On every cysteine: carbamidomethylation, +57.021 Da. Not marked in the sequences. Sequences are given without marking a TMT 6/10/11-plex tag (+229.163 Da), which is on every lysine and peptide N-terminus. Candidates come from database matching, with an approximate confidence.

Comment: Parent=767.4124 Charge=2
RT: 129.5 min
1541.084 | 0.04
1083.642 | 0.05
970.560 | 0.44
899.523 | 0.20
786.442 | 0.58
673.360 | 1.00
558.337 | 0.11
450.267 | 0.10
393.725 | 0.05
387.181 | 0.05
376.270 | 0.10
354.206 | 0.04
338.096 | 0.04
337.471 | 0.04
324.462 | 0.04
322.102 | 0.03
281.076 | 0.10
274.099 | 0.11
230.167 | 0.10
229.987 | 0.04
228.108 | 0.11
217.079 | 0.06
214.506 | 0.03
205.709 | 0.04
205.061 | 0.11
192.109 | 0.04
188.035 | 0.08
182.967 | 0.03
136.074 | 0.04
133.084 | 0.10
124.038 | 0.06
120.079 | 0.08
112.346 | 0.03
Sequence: SLQDIIAILGM(+15.99)D [99%]
Modifications: oxidation on M11; Bond coverage: 8 of 11; Observed mass: 1532.810 Da; Order not shown by the fragments: S1-Q3, M11-D12
Explained peaks:
205.06: internal-GM(+15.99)
217.08: y2-CH4SO
230.17: tag ion
274.10: y3-CH4SO
281.08: y2
338.10: y3
387.18: y4-CH4SO
558.34: b3
673.36: b4
786.44: b5
899.52: b6
970.56: b7
1083.64: b8

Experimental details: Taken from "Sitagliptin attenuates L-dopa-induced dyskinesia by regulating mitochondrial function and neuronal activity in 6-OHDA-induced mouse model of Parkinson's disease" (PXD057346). The origin of the sample is Mus musculus. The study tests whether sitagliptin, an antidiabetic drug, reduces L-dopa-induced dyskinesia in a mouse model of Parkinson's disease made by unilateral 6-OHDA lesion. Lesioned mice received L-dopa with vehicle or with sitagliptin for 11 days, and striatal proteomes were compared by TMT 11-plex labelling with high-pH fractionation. The proteins underwent trypsin digestion. Fragmentation by HCD; spectra measured on Orbitrap Exploris 240.